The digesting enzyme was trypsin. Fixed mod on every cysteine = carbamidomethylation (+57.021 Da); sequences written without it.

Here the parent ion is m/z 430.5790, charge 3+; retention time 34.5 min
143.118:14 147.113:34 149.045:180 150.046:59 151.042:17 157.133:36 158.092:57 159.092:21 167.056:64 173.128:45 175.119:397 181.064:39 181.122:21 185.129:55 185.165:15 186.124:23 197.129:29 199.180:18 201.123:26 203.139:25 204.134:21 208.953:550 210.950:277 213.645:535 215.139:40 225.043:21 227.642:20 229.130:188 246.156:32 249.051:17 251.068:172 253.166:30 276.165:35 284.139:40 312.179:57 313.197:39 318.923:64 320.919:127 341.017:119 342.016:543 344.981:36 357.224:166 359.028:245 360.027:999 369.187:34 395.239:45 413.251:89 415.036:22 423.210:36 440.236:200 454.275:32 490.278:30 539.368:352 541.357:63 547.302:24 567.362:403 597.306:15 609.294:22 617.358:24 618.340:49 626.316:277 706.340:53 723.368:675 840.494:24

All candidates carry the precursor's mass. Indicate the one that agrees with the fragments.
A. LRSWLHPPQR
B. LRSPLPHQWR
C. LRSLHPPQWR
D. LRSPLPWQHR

D, i.e. LRSPLPWQHR.

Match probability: 0.99
Identified fragments:
mz,ion
158.092,y1-NH3
159.092,imm W
175.119,y1
227.642,b4++
253.166,b2-NH3
312.179,y2
357.224,b3
423.210,y3-NH3
440.236,y3
454.275,b4
539.368,a5
567.362,b5
609.294,y4-NH3
626.316,y4
706.340,y5-NH3
723.368,y5